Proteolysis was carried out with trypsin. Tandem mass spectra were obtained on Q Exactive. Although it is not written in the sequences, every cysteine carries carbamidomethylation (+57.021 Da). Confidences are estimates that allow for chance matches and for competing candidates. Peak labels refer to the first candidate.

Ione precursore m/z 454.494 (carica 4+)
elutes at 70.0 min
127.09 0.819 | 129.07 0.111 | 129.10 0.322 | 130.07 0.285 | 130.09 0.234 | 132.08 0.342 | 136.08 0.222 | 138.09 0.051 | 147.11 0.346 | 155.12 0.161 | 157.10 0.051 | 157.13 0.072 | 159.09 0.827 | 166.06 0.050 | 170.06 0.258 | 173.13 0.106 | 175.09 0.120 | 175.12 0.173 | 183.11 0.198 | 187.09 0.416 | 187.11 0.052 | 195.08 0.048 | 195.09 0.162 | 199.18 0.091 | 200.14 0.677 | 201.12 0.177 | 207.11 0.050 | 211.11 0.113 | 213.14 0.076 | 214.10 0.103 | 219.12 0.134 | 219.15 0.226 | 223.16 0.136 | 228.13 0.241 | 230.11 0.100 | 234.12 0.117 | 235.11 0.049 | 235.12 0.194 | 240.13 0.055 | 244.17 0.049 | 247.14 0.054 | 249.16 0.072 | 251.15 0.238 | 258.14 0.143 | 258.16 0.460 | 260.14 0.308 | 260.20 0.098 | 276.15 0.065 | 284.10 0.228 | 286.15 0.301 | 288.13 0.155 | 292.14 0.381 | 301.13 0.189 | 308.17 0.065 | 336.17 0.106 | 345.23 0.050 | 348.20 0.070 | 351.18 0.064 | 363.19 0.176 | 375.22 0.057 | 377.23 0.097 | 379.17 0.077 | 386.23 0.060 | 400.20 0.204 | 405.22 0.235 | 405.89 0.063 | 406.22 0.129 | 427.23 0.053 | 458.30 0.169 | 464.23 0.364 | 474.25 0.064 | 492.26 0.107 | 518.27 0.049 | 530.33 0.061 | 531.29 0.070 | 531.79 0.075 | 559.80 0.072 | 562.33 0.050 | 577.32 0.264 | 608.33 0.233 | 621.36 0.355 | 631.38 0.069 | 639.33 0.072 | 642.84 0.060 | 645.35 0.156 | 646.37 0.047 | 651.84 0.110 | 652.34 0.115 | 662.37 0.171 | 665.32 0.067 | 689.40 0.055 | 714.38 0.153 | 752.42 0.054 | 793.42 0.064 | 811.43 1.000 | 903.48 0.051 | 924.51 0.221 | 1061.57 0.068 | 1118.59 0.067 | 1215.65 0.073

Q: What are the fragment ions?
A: 129.10 is y1-H2O, 130.09 is y1-NH3, 147.11 is y1, 159.09 is W immonium, 258.14 is y2-H2O, 258.16 is a2, 276.15 is y2, 286.15 is b2, 292.14 is int(PGH), 308.17 is int(GHL), 348.20 is int(HLP), 363.19 is y3, 379.17 is int(SPGH), 400.20 is b3, 405.22 is int(PGHL), 405.89 is y11+++, 406.22 is y7++, 464.23 is y4, 531.29 is y9++, 531.79 is y9++ isotope, 559.80 is y10++, 577.32 is y5, 608.33 is y11++, 639.33 is int(PGHLPH), 642.84 is y12-H2O++, 651.84 is y12++, 652.34 is y12++ isotope, 665.32 is int(PHITSE), 714.38 is y6, 793.42 is y7-H2O, 811.43 is y7, 924.51 is y8, 1061.57 is y9, 1118.59 is y10, 1215.65 is y11

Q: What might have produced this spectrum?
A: VWNLSPGHLPHITSEK [confident]

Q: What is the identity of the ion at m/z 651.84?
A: m/z 651.84, ion y12++, the last 12 residues (SPGHLPHITSEK), charge 2+.

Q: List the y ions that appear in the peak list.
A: y1, y2, y3, y4, y5, y6, y7, y8, y9, y10, y11 and y12.

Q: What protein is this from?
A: glycerol kinase (LOC127366199, A0A8C4HTV9), residues 479 to 494.